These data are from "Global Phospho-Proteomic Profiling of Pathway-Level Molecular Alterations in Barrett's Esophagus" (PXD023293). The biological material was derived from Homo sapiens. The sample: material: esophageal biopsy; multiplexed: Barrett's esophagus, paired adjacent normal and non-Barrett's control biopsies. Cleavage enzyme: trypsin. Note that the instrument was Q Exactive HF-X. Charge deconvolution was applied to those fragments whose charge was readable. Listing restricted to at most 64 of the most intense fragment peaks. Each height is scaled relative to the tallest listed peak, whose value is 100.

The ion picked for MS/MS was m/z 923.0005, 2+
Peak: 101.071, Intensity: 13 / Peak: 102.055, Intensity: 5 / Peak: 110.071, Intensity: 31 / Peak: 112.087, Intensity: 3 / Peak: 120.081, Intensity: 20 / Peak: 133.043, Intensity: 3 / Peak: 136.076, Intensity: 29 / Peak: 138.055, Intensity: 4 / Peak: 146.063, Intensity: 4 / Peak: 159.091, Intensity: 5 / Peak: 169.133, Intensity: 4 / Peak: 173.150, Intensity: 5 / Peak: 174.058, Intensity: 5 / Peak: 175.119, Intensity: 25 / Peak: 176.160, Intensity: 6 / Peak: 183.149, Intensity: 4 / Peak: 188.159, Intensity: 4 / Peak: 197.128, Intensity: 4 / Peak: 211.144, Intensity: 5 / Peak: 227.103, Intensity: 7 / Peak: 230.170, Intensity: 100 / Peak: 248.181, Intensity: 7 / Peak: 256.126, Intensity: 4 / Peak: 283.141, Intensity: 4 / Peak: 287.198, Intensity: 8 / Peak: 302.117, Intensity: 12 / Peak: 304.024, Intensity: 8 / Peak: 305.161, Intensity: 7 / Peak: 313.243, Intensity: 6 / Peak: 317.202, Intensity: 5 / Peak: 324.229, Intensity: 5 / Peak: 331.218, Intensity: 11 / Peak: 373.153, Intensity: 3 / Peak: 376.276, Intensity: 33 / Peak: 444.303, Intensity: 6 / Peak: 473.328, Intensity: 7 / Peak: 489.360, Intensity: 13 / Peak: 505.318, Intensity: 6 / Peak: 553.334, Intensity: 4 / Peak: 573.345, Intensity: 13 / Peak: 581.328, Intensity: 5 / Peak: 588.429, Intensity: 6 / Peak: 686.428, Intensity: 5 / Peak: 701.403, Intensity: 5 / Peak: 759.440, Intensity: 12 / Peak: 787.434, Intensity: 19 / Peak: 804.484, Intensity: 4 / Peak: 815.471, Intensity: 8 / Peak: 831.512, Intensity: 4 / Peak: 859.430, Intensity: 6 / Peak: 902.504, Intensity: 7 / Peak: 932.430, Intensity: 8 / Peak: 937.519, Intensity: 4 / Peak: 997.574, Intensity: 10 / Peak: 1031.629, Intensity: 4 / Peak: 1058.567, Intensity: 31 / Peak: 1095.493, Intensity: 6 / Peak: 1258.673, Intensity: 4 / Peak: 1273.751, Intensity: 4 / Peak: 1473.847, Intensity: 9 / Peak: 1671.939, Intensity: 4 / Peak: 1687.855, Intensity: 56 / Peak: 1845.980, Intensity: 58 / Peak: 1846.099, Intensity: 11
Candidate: (ac)-MQAGK(tmt)PILYSYFR
Probability: 0.99
Molecular formula: C84[13C]4H134N19[15N]O21S | Monoisotopic mass: 1843.9858 Da | Precursor error: +0.4 ppm | Bond coverage: 6 of 12 | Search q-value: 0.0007 | Protein: Maleylacetoacetate isomerase (GSTZ1, O43708) | Residues: 1-13
Identified fragments: {"y1": 175.119, "y8": 1058.567, "y12": 1671.939, "b1": 174.058, "b2": 302.117, "b3": 373.153, "b5": 787.434, "b7": 997.574, "y2-17": 305.161, "a1": 146.063, "a5": 759.440, "internal PIL": 324.229, "immonium Q": 101.071, "immonium R-17": 112.087, "immonium F": 120.081, "immonium Y": 136.076, "cleaved tag": 230.170}